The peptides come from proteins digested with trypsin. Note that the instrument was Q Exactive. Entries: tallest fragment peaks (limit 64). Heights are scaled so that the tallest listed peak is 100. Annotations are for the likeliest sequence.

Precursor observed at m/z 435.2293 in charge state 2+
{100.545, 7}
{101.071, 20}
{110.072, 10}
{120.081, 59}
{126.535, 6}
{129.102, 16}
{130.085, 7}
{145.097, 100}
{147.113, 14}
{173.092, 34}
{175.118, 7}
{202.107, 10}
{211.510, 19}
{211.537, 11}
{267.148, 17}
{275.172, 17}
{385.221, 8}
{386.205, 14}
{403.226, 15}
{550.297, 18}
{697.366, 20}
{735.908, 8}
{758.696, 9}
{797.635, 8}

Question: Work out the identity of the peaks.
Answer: y1 +K at 147.113 | y2 +Q at 275.172 | y3 +Q at 403.226 | y4 +F at 550.297 | y5 +F at 697.366 | b2 +TA at 173.092 | y1-H2O at 129.102 | y1-NH3 at 130.085 | y3-H2O at 385.221 | y3-NH3 at 386.205 | a2 at 145.097 | immonium Q at 101.071 | immonium F at 120.081

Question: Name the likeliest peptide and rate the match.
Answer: TAFFQQK (high)

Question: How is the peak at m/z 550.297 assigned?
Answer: What appears at m/z 550.297 is y4, namely the last 4 residues (FQQK), charge 1+.